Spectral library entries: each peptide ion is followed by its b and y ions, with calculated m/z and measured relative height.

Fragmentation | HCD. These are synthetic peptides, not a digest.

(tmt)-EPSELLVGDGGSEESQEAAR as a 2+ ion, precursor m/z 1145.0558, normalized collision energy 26
[
  (175.119,11) (y(1)+)
  (246.156,4) (y(2)+)
  (317.193,13) (y(3)+)
  (359.213,80) (b(1)+)
  (456.266,3) (b(2)+)
  (661.326,12) (y(6)+)
  (672.340,21) (b(4)+)
  (785.424,18) (b(5)+)
  (790.369,10) (y(7)+)
  (898.508,30) (b(6)+)
  (965.953,31) (y(19)++)
  (997.577,45) (b(7)+)
  (1054.598,7) (b(8)+)
  (1120.487,100) (y(11)+)
  (1169.625,91) (b(9)+)
  (1235.513,6) (y(12)+)
  (1283.668,3) (b(11)+)
  (1292.535,30) (y(13)+)
  (1391.603,12) (y(14)+)
  (1504.687,6) (y(15)+)
  (1617.771,5) (y(16)+)
  (1930.899,4) (y(19)+)
]

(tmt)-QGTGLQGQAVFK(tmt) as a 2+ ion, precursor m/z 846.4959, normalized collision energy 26
[
  (358.229,72) (b(1)+)
  (376.276,82) (y(1)+)
  (415.250,19) (b(2)+)
  (516.298,35) (b(3)+)
  (523.344,100) (y(2)+)
  (573.319,21) (b(4)+)
  (622.413,43) (y(3)+)
  (686.403,50) (b(5)+)
  (693.450,39) (y(4)+)
  (814.462,94) (b(6)+)
  (821.508,14) (y(5)+)
  (871.484,9) (b(7)+)
  (878.530,74) (y(6)+)
  (999.542,34) (b(8)+)
  (1006.588,42) (y(7)+)
  (1070.579,42) (b(9)+)
  (1119.672,13) (y(8)+)
  (1169.648,74) (b(10)+)
  (1176.694,35) (y(9)+)
  (1277.741,13) (y(10)+)
  (1316.716,49) (b(11)+)
  (1334.763,81) (y(11)+)
]

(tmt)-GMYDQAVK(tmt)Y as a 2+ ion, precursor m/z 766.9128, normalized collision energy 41
[
  (287.192,22) (b(1)+)
  (418.232,27) (b(2)+)
  (539.339,33) (y(2)+)
  (581.295,12) (b(3)+)
  (638.407,14) (y(3)+)
  (676.376,2) (b(8)++)
  (696.322,100) (b(4)+)
  (709.445,13) (y(4)+)
  (824.381,58) (b(5)+)
  (837.503,13) (y(5)+)
  (895.418,54) (b(6)+)
  (952.530,8) (y(6)+)
  (994.487,21) (b(7)+)
  (1115.593,5) (y(7)+)
]

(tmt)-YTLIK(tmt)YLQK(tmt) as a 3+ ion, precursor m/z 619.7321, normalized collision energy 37
[
  (376.276,100) (y(1)+)
  (393.234,73) (b(1)+)
  (494.281,47) (b(2)+)
  (504.334,79) (y(2)+)
  (539.357,67) (b(5)++)
  (569.373,48) (y(5)++)
  (607.365,76) (b(3)+)
  (617.418,65) (y(3)+)
  (620.889,61) (b(6)++)
  (625.915,39) (y(6)++)
  (677.431,49) (b(7)++)
  (682.458,45) (y(7)++)
  (720.449,42) (b(4)+)
  (732.981,73) (y(8)++)
  (741.460,40) (b(8)++)
  (780.482,62) (y(4)+)
  (1137.740,16) (y(5)+)
]

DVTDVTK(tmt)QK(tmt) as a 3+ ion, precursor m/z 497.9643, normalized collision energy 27
[
  (215.103,16) (b(2)+)
  (316.150,10) (b(3)+)
  (376.276,17) (y(1)+)
  (431.177,16) (b(4)+)
  (431.300,15) (y(3)++)
  (481.824,70) (y(4)++)
  (504.334,29) (y(2)+)
  (531.358,30) (y(5)++)
  (588.871,40) (y(6)++)
  (639.395,100) (y(7)++)
]

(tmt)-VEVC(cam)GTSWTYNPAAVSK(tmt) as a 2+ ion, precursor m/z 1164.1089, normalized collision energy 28
[
  (329.239,29) (b(1)+)
  (376.276,32) (y(1)+)
  (458.281,38) (b(2)+)
  (463.308,85) (y(2)+)
  (557.350,43) (b(3)+)
  (562.376,42) (y(3)+)
  (633.413,30) (y(4)+)
  (704.450,5) (y(5)+)
  (717.380,23) (b(4)+)
  (774.402,10) (b(5)+)
  (801.503,100) (y(6)+)
  (875.449,24) (b(6)+)
  (915.546,34) (y(7)+)
  (962.481,21) (b(7)+)
  (1078.609,22) (y(8)+)
  (1148.561,23) (b(8)+)
  (1179.657,31) (y(9)+)
  (1249.608,21) (b(9)+)
  (1365.736,14) (y(10)+)
  (1412.672,16) (b(10)+)
  (1452.768,13) (y(11)+)
  (1526.715,37) (b(11)+)
  (1553.816,2) (y(12)+)
  (1610.838,7) (y(13)+)
  (1694.805,4) (b(13)+)
  (1765.842,6) (b(14)+)
  (1770.868,6) (y(14)+)
  (1869.937,5) (y(15)+)
  (1998.979,2) (y(16)+)
]

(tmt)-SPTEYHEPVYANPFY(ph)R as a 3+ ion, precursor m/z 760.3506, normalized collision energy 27
[
  (175.119,2) (y(1)+)
  (317.202,1) (b(1)+)
  (472.737,30) (b(6)++)
  (537.259,100) (b(7)++)
  (585.785,9) (b(8)++)
  (603.771,18) (y(9)++)
  (635.319,17) (b(9)++)
  (644.345,10) (b(4)+)
  (662.270,12) (y(4)+)
  (668.292,2) (y(10)++)
  (716.851,11) (b(10)++)
  (736.822,4) (y(11)++)
  (752.370,11) (b(11)++)
  (776.313,8) (y(5)+)
  (807.409,19) (b(5)+)
  (809.391,11) (b(12)++)
  (818.353,6) (y(12)++)
  (847.350,8) (y(6)+)
  (944.468,6) (b(6)+)
  (981.925,1) (y(15)++)
  (1010.413,11) (y(7)+)
  (1073.510,11) (b(7)+)
  (1109.482,2) (y(8)+)
  (1206.534,41) (y(9)+)
  (1335.577,3) (y(10)+)
]